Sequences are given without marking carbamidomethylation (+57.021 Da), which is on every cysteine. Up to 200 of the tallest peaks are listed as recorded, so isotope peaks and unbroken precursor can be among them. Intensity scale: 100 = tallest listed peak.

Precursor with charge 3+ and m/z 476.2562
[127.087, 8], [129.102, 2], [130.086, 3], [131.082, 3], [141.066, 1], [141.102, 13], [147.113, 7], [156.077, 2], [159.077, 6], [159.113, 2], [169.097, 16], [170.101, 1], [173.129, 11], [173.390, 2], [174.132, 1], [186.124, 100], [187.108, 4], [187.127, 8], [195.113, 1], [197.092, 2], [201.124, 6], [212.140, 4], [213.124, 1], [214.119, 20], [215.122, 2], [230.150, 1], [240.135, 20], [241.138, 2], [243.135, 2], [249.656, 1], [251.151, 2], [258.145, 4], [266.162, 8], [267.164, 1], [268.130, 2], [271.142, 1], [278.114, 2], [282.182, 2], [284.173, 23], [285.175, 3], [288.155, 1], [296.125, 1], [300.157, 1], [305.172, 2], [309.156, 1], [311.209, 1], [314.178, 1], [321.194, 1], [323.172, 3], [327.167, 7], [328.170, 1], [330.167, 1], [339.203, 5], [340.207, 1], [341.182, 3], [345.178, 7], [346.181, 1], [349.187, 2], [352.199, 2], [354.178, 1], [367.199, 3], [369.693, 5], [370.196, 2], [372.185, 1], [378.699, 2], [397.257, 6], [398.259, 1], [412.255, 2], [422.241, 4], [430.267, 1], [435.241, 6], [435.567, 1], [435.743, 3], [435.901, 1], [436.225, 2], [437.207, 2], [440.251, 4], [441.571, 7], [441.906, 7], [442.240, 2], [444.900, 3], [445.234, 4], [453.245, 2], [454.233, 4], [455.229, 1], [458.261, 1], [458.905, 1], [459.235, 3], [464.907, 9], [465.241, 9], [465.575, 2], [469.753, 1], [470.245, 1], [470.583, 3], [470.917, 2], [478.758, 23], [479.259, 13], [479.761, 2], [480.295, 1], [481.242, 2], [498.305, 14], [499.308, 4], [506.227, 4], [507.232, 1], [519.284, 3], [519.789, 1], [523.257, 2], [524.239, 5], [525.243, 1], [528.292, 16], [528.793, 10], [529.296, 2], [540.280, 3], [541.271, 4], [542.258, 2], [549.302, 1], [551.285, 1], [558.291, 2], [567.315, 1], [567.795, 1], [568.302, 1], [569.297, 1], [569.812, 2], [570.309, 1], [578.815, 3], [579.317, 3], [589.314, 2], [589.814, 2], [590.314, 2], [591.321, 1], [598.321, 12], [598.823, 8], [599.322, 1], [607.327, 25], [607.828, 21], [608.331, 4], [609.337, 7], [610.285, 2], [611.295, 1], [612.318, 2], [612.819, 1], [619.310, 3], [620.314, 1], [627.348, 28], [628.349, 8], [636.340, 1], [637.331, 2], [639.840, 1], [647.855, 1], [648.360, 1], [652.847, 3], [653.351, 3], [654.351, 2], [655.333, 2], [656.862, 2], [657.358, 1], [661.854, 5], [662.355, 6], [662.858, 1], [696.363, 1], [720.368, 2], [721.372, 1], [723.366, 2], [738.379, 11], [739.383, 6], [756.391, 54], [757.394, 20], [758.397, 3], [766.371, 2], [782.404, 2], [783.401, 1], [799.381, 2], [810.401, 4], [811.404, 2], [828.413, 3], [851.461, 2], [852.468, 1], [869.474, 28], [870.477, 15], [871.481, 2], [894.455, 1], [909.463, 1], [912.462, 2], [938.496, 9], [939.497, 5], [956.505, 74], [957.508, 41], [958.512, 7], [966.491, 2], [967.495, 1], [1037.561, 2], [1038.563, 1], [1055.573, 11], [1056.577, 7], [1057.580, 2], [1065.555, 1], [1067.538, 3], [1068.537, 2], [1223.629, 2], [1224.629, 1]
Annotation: 147.113: y1 +K; 284.173: y2 +H; 397.257: y3 +I; 498.305: y4 +T; 249.656: y4++; 627.348: y5 +E; 314.178: y5++; 756.391: y6 +E; 378.699: y6++; 869.474: y7 +L; 435.241: y7++; 956.505: y8 +S; 478.758: y8++; 1055.573: y9 +V; 528.292: y9++; 578.815: y10++ +T; 607.327: y11++ +G; 656.862: y12++ +V; 214.119: b2 +NV; 271.142: b3 +G; 372.185: b4 +T; 558.291: b6 +VS; 129.102: y1-H2O; 130.086: y1-NH3; 266.162: y2-H2O; 480.295: y4-H2O; 609.337: y5-H2O; 305.172: y5-H2O++; 738.379: y6-H2O; 369.693: y6-H2O++; 851.461: y7-H2O; 938.496: y8-H2O; 469.753: y8-H2O++; 1037.561: y9-H2O; 519.284: y9-H2O++; 569.812: y10-H2O++; 598.321: y11-H2O++; 647.855: y12-H2O++; 197.092: b2-NH3; 354.178: b4-H2O; 453.245: b5-H2O; 454.233: b5-NH3; 540.280: b6-H2O; 782.404: b8-H2O; 186.124: a2; 470.583: prec-NH3+++; 131.082: int GT-CO; 141.066: int GT-H2O; 159.077: int GT; 159.113: int VS-CO; 169.097: int VS-H2O; 173.129: int TV-CO; 187.108: int VS; 201.124: int TV; 240.135: int VGT-H2O; 243.135: int LE; 251.151: int IH; 258.145: int VGT; 288.155: int TVS; 330.167: int SLE; 345.178: int GTVS; 352.199: int TIH; 481.242: int ETIH; 170.101: int VS-H2O 13C; 174.132: int TV-CO 13C; 187.127: a2 13C; 215.122: b2 13C; 241.138: int VGT-H2O 13C; 267.164: y2-H2O 13C; 285.175: y2 13C; 346.181: int GTVS 13C; 370.196: y6-H2O++ 13C; 398.259: y3 13C; 435.743: y7++ 13C; 470.917: prec-NH3+++ 13C; 479.259: y8++ 13C; 479.761: y8++ 13C2; 499.308: y4 13C; 519.789: y9-H2O++ 13C; 528.793: y9++ 13C; 529.296: y9++ 13C2; 570.309: y10-H2O++ 13C; 579.317: y10++ 13C; 598.823: y11-H2O++ 13C; 599.322: y11-H2O++ 13C2; 607.828: y11++ 13C; 608.331: y11++ 13C2; 628.349: y5 13C; 648.360: y12-H2O++ 13C; 657.358: y12++ 13C; 739.383: y6-H2O 13C; 757.394: y6 13C; 758.397: y6 13C2; 783.401: b8-H2O 13C; 852.468: y7-H2O 13C; 870.477: y7 13C; 871.481: y7 13C2; 939.497: y8-H2O 13C; 957.508: y8 13C; 958.512: y8 13C2; 1038.563: y9-H2O 13C; 1056.577: y9 13C; 1057.580: y9 13C2
Rank 1: NVGTVSLEETIHK
Est. probability: 0.99
Elemental formula: C61H103N17O22
Precursor error: +0.3 ppm
Cleavages seen: 12 of 12
Protein match: Ribonuclease G (rng, A0A0D8FY37)
Position in protein: 410-422
Taxon: Ferrimicrobium acidiphilum
Measured neutral mass: 1425.747 Da
Order not shown by the fragments: none

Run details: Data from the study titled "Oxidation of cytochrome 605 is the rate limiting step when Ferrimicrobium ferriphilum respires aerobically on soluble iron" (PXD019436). Taxon: Ferrimicrobium acidiphilum DSM 19497. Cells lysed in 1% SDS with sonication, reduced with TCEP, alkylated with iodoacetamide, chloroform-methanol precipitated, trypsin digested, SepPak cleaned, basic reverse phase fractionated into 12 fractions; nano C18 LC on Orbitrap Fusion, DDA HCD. Experimental condition: run type: fraction series; strain: DSM 19497; material: cells; fraction: basic reverse phase fraction 06. Enzyme used for proteolysis: trypsin. The mass spectrometer used was Orbitrap Fusion, with HCD as the fragmentation method.